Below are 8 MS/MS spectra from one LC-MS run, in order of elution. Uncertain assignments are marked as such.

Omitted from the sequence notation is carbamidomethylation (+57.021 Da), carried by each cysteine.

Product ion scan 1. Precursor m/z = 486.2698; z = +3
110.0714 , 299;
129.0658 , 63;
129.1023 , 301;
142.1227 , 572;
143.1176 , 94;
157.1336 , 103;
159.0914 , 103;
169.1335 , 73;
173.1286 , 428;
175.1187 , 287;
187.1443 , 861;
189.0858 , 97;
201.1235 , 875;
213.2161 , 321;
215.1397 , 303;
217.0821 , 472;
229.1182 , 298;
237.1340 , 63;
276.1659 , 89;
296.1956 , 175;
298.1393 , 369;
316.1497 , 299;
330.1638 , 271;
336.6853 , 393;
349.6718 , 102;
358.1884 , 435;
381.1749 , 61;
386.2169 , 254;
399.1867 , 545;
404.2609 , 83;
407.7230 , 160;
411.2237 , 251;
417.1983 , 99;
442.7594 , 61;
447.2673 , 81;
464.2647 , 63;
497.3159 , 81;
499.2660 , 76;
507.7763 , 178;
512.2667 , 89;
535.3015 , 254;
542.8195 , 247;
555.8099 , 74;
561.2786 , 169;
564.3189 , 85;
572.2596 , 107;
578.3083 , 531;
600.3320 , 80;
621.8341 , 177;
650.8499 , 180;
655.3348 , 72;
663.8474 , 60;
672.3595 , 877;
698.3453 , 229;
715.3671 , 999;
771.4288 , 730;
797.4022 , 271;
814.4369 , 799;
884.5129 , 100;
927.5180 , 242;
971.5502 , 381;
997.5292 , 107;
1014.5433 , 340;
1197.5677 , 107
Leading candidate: ITDLSIVHMK(+43.01)TR 0.85 or something else 0.15
Explained intensity: 66% | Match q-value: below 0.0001
Identified fragments: imm H (110.0714), internal-LS-CO (173.1286), y(1) (175.1187), a(2) (187.1443), internal-TD-CO (189.0858), internal-LS (201.1235), b(2) (215.1397), internal-TD (217.0821), internal-DL (229.1182), internal-VH (237.1340), y(2) (276.1659), internal-DLS-H2O (298.1393), internal-DLS (316.1497), b(3) (330.1638), y(5)-NH3++ (349.6718), y(5)++ (358.1884), y(6)++ (407.7230), internal-TDLS (417.1983), y(3) (447.2673), y(7)++ (464.2647), y(8)-NH3++ (499.2660), y(8)++ (507.7763), b(5)-H2O (512.2667), y(9)-NH3++ (555.8099), y(4)-NH3 (561.2786), y(9)++ (564.3189), y(4) (578.3083), y(10)++ (621.8341), y(11)-NH3++ (663.8474), y(11)++ (672.3595), y(5)-NH3 (698.3453), y(5) (715.3671), y(6)-NH3 (797.4022), y(6) (814.4369), y(7) (927.5180), y(8)-NH3 (997.5292), y(8) (1014.5433)

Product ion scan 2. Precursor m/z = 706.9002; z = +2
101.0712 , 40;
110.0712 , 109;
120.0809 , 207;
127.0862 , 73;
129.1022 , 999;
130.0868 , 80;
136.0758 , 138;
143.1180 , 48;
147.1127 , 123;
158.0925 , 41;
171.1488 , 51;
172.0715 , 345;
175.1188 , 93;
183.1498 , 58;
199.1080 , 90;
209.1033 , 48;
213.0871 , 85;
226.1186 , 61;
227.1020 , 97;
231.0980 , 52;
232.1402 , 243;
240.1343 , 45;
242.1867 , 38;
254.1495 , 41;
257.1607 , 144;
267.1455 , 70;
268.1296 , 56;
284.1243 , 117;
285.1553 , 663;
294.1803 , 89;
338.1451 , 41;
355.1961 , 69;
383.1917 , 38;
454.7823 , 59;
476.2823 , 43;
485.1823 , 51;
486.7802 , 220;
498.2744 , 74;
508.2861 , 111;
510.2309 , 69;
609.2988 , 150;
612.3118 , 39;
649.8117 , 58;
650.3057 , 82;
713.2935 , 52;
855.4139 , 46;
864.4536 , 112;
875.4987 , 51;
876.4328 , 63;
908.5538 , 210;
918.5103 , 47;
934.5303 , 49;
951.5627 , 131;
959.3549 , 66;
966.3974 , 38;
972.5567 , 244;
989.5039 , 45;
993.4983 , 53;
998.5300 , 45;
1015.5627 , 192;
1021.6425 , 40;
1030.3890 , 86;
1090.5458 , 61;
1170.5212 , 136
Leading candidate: NGILPPVM(+15.99)SGK(+43.01)LK 0.35 or something else 0.65
Identified fragments: y(1)-H2O (129.1022), y(1)-NH3 (130.0868), y(1) (147.1127), b(2) (172.0715), y(2)-H2O (242.1867), a(3) (257.1607), b(3)-H2O (267.1455), b(3)-NH3 (268.1296), b(3) (285.1553), internal-PPV (294.1803), y(9)-CH4SO++ (476.2823), y(9)++ (508.2861), y(8) (918.5103), y(9)-CH4SO (951.5627), y(9)-NH3 (998.5300), y(9) (1015.5627)

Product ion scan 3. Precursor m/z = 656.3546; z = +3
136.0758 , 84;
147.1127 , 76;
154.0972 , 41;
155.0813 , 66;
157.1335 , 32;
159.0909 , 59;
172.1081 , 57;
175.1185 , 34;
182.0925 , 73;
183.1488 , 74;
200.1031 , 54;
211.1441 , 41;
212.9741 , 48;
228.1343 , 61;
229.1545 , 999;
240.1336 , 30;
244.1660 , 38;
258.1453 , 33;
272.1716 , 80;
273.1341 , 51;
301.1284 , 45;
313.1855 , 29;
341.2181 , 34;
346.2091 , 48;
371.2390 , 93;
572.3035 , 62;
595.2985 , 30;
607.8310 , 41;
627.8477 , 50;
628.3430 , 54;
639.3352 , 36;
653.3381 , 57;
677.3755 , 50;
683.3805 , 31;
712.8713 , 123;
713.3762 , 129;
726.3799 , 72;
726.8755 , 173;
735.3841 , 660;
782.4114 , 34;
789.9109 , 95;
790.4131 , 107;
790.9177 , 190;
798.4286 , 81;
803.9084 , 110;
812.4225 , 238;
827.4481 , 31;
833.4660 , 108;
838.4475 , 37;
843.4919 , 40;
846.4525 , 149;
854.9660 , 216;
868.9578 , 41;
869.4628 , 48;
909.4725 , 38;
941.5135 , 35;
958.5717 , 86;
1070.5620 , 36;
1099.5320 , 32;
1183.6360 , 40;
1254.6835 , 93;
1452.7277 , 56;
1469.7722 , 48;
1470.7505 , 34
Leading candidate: QAINWVALENRVPEAQK at M+1 0.99
Explained intensity: 18% | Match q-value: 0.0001
Identified fragments: y(1) (147.1127), imm W (159.0909), a(2) (172.1081), b(2)-H2O (182.0925), b(2) (200.1031), y(2)-NH3 (258.1453), b(3) (313.1855), y(3) (346.2091), y(5) (572.3035), b(5)-H2O (595.2985), y(11)++ (627.8477), b(11)-H2O++ (639.3352), y(12)++ (677.3755), y(14)++ (827.4481), b(15)++ (846.4525), y(8) (941.5135), y(9) (1070.5620), y(10) (1183.6360), y(11) (1254.6835)

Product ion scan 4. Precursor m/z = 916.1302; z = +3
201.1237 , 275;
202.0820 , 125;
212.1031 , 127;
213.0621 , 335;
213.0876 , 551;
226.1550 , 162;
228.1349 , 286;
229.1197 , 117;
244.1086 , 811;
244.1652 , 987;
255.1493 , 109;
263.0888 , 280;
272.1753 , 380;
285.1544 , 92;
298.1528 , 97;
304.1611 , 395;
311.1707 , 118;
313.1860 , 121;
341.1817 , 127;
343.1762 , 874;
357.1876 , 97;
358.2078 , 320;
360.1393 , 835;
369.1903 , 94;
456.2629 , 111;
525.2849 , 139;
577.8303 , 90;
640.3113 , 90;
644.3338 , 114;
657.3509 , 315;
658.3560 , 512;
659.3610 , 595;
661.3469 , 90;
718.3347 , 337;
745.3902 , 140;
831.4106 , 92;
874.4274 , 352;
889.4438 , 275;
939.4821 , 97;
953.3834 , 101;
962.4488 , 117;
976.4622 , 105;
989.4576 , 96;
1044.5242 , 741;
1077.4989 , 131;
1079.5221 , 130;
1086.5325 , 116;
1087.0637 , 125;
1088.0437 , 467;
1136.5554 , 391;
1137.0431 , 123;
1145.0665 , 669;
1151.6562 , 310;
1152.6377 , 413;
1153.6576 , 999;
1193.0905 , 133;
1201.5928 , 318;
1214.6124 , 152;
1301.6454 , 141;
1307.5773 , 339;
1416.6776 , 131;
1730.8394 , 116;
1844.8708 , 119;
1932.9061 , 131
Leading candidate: VGWLNSPNVYIRQEVDETGTQNPK at M+2 0.99
Explained intensity: 38% | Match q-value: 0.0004
Identified fragments: y(2)-H2O (226.1550), y(2) (244.1652), y(5)-H2O++ (285.1544), internal-PNV (311.1707), y(3)-NH3 (341.1817), b(3) (343.1762), y(3) (358.2078), b(4) (456.2629), b(6)-NH3 (640.3113), y(6) (644.3338), y(7) (745.3902), y(8) (874.4274), y(15)++ (889.4438), y(9) (989.4576), y(18)++ (1044.5242), b(19)++ (1079.5221), y(19)++ (1088.0437), y(20)-NH3++ (1136.5554), y(20)++ (1145.0665), y(21)-NH3++ (1193.0905), y(21)++ (1201.5928)

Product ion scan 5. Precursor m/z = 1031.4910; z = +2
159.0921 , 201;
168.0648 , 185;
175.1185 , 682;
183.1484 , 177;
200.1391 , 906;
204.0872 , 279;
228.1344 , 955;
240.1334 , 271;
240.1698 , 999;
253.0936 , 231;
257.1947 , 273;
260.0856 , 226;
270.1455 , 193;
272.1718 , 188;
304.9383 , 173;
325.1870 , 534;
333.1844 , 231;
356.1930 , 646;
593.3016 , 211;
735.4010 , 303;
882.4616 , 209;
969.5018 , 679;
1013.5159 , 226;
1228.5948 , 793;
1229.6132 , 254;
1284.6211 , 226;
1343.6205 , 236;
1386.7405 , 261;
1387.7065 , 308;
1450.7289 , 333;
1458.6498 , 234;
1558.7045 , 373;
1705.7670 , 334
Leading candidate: NLQFTNDCVSFTTTVSAR at M+1 0.99
Explained intensity: 51% | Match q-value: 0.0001
Identified fragments: y(1) (175.1185), a(2) (200.1391), b(2) (228.1344), y(3) (333.1844), b(3) (356.1930), y(7) (735.4010), y(8) (882.4616), y(9) (969.5018), y(11) (1228.5948), y(12) (1343.6205), y(14) (1558.7045), y(15) (1705.7670)

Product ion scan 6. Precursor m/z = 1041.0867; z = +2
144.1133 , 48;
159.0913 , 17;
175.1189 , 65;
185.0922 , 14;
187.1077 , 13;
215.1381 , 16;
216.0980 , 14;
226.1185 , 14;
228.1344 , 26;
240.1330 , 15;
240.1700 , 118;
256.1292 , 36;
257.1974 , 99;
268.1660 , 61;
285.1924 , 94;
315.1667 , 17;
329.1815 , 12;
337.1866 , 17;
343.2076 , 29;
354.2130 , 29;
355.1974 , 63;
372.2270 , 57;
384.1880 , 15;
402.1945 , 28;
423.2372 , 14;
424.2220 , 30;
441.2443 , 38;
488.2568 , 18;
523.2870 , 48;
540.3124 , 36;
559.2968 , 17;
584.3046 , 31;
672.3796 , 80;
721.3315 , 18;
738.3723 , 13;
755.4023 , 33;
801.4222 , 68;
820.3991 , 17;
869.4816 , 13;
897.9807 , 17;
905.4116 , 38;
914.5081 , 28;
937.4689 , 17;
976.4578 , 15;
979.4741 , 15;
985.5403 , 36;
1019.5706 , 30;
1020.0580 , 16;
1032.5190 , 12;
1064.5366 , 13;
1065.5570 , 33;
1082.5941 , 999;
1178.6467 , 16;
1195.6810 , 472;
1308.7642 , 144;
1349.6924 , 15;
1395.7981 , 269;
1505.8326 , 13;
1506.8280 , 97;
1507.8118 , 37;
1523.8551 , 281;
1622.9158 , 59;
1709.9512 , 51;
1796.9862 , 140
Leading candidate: K(+43.01)ISSVQSILPALELANQAR 0.90
Explained intensity: 82%
Identified fragments: a(1) (144.1133), y(1) (175.1189), internal-SV (187.1077), internal-QS (216.0980), internal-VQ (228.1344), a(2) (257.1974), b(2)-NH3 (268.1660), b(2) (285.1924), internal-SVQ (315.1667), internal-QSI (329.1815), b(3)-H2O (354.2130), b(3)-NH3 (355.1974), b(3) (372.2270), b(4)-H2O (441.2443), y(4) (488.2568), b(5)-H2O (540.3124), y(5) (559.2968), y(6) (672.3796), b(7)-H2O (755.4023), y(7) (801.4222), b(8)-NH3 (869.4816), y(8) (914.5081), y(9) (985.5403), y(10) (1082.5941), y(11)-NH3 (1178.6467), y(11) (1195.6810), y(12) (1308.7642), y(13) (1395.7981), y(14)-NH3 (1506.8280), y(14) (1523.8551), y(15) (1622.9158), y(16) (1709.9512), y(17) (1796.9862)

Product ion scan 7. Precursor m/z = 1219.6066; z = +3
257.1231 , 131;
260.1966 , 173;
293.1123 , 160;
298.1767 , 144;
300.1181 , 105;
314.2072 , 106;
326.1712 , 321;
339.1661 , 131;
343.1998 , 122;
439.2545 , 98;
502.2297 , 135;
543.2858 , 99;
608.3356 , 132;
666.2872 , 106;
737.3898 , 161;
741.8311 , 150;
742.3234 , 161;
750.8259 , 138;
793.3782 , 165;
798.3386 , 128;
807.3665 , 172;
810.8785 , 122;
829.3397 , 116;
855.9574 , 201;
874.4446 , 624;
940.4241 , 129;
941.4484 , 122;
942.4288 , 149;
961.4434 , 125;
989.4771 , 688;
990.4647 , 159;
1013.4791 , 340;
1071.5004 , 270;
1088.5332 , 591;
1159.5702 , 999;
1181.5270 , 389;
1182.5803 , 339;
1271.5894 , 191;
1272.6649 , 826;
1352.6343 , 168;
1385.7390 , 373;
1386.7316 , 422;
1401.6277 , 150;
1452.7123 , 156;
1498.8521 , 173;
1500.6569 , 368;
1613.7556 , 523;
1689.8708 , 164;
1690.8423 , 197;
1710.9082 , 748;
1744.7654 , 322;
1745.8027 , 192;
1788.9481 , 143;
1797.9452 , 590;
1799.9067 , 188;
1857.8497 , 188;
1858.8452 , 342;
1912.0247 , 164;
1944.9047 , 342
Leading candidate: TLQDSEPCHITSMLMLSPDLLLAVDHENYAIK at M+2 0.99
Explained intensity: 71% | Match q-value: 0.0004
Identified fragments: y(2) (260.1966), internal-LSP (298.1767), internal-SPD (300.1181), y(3)-NH3 (314.2072), b(3)-NH3 (326.1712), b(3) (343.1998), internal-PDLL (439.2545), y(5) (608.3356), y(6) (737.3898), b(13)-H2O++ (741.8311), b(13)-NH3++ (742.3234), b(13)++ (750.8259), b(14)++ (807.3665), y(15)++ (855.9574), y(7) (874.4446), y(8) (989.4771), y(9)-NH3 (1071.5004), y(9) (1088.5332), y(10) (1159.5702), b(10) (1181.5270), y(11) (1272.6649), y(12) (1385.7390), y(12) iso1 (1386.7316), y(13) (1498.8521), b(13) (1500.6569), b(14) (1613.7556), y(15) (1710.9082), b(15) (1744.7654), y(16) (1797.9452), b(16) (1857.8497), b(16) iso1 (1858.8452), b(17) (1944.9047)

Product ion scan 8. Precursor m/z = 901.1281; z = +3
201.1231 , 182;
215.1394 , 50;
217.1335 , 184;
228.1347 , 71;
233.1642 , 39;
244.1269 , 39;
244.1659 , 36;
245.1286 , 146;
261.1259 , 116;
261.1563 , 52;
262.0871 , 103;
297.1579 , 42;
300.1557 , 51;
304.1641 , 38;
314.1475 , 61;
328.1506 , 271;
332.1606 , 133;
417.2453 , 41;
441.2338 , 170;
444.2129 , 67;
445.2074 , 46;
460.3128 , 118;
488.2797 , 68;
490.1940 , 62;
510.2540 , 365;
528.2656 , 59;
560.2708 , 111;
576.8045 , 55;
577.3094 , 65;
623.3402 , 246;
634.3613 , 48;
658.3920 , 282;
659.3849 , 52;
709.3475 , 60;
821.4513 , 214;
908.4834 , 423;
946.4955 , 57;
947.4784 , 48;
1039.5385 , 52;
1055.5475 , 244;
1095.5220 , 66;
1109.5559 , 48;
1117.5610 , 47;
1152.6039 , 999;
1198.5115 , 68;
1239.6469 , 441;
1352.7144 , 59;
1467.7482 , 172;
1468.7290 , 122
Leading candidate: VGASESTLLNM(+15.99)LDISPFSYGLAIER at M+2 0.99
Explained intensity: 66% | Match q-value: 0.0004
Identified fragments: internal-IS (201.1231), internal-TL (215.1394), internal-PF-CO (217.1335), b(3) (228.1347), internal-PF (245.1286), internal-M(+15.99)L (261.1259), internal-NM(+15.99) (262.0871), b(4)-H2O (297.1579), y(2) (304.1641), internal-SPF-H2O (314.1475), internal-SPF (332.1606), y(3) (417.2453), b(5) (444.2129), y(4) (488.2797), internal-NM(+15.99)LD (490.1940), y(10)++ (576.8045), y(10)++ iso1 (577.3094), y(6) (658.3920), y(7) (821.4513), y(8) (908.4834), y(9) (1055.5475), y(10) (1152.6039), y(11) (1239.6469), y(12) (1352.7144), y(13) (1467.7482)

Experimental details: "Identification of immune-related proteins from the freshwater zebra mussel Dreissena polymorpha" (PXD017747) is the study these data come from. The sample was obtained from Dreissena polymorpha. Hemolymph centrifuged into hemocytes (Tri-reagent extraction) and plasma (acetone precipitation); short SDS-PAGE migration, single band, trypsin digestion; nanoLC C18 90 min gradient, Q Exactive HF data-dependent Top20, spectral counting. Proteins were proteolysed with trypsin. Instrument for these spectra: Q Exactive HF.